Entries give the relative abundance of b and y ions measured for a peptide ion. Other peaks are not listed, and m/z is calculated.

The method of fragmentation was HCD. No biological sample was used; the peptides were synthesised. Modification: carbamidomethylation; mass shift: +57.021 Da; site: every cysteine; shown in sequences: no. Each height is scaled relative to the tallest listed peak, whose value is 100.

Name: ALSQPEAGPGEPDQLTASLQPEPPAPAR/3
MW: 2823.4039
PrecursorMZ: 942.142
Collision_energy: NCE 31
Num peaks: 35
172.108 1 y3(2+)
175.119 14 y1
185.128 16 b2
256.153 4 y5(2+)
272.160 7 b3
304.679 32 y6(2+)
343.209 15 y3
400.219 6 b4
417.727 5 y8(2+)
481.756 1 y9(2+)
497.272 1 b5
511.299 9 y5
608.352 56 y6
617.333 2 y12(2+)
626.314 9 b6
697.352 6 b7
754.373 9 b8
834.447 100 y8
908.447 1 b10
962.505 17 y9
1036.026 4 y20(2+)
1037.490 26 b11
1064.537 1 y21(2+)
1075.589 11 y10
1162.621 7 y11
1213.103 1 y24(2+)
1233.659 5 y12
1334.706 5 y13
1377.628 2 b14
1447.790 1 y14
1490.712 1 b15
1662.797 1 b17
1787.929 1 y17
1862.913 1 b19
1973.993 1 y19

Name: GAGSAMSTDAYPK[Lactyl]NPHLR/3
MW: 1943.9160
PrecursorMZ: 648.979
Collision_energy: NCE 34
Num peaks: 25
129.066 10 b2
175.119 12 y1
186.087 6 b3
213.135 1 y3(2+)
261.661 2 y4(2+)
273.119 5 b4
288.203 4 y2
344.156 2 b5
425.262 2 y3
467.267 34 y7(2+)
475.197 1 b6
522.315 24 y4
548.799 8 y8(2+)
636.358 15 y5
641.831 2 y10(2+)
692.354 2 y11(2+)
735.870 1 y12(2+)
778.304 2 b9
836.474 7 y6
933.526 100 y7
1096.590 24 y8
1167.627 6 y9
1282.654 5 y10
1383.702 2 y11
1470.734 2 y12

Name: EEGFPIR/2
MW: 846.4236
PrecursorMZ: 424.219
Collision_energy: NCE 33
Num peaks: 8
175.119 38 y1
259.092 2 b2
266.666 1 y4(2+)
288.203 10 y2
385.256 100 y3
532.324 6 y4
589.346 48 y5
718.388 4 y6

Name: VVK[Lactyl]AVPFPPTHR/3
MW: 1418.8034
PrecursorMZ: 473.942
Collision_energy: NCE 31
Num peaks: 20
175.119 100 y1
199.144 45 b2
255.643 11 y4(2+)
304.169 65 y5(2+)
333.713 2 b6(2+)
399.260 15 b3
413.226 7 y3
426.230 3 y7(2+)
470.297 34 b4
475.764 5 y8(2+)
510.278 65 y4
511.283 20 y9(2+)
569.366 38 b5
607.331 75 y5
611.341 2 y10(2+)
666.419 9 b6
754.399 5 y6
851.452 28 y7
950.521 1 y8
1021.558 1 y9